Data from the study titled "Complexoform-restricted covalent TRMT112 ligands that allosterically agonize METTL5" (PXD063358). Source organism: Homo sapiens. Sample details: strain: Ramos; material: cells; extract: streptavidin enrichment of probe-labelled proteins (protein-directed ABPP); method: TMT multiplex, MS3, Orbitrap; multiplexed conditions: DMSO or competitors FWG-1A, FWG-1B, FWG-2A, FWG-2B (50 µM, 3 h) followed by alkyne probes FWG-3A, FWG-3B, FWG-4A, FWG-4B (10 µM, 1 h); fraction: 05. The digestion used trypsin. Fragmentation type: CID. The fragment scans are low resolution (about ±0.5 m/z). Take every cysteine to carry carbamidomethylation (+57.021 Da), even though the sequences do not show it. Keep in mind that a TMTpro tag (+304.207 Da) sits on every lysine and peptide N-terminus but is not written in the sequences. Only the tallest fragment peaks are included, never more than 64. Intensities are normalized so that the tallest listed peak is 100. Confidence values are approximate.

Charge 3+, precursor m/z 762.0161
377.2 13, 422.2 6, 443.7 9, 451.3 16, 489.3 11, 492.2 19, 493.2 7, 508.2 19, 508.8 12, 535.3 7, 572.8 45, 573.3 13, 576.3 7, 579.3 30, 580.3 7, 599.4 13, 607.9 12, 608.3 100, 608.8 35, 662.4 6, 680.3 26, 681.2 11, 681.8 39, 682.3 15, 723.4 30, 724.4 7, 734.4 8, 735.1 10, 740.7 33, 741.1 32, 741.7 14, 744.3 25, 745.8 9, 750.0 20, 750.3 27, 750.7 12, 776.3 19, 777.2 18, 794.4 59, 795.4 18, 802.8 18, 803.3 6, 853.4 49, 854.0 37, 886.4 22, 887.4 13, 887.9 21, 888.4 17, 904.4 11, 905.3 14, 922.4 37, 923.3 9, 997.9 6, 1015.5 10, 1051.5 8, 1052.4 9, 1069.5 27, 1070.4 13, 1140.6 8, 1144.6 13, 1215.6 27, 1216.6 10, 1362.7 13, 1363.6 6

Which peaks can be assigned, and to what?
y3+ = 377.2 | y4+ = 492.2 | y5+ = 579.3 | y6+ = 680.3 | y7+ = 794.4 | y8+ = 922.4 | y9+ = 1069.5 | y9++ = 535.3 | y10+ = 1140.6 | b2+ = 489.3 | b3+ = 576.3 | b4+ = 723.4 | b5+ = 886.4 | b6+ = 1015.5 | b7+ = 1144.6 | b7++ = 572.8 | b8+ = 1215.6 | b8++ = 608.3 | b9+ = 1362.7 | b9++ = 681.8 | b10++ = 745.8 | b11++ = 802.8 | b12++ = 853.4 | b15++ = 997.9 | y6-H2O+ = 662.4 | y7-H2O+ = 776.3 | y8-H2O+ = 904.4 | y8-NH3+ = 905.3 | y9-H2O+ = 1051.5 | y9-NH3+ = 1052.4 | b8-H2O++ = 599.4 | b13-H2O++ = 887.9 | y4+ 13C = 493.2 | y5+ 13C = 580.3 | y6+ 13C = 681.2 | b4+ 13C = 724.4 | y7+ 13C = 795.4 | b5+ 13C = 887.4 | y8+ 13C = 923.3 | y9+ 13C = 1070.4 | b8+ 13C = 1216.6 | b9+ 13C = 1363.6

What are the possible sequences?
ALSM(ox)YEEAFQNTSDSDR (confidence 99%)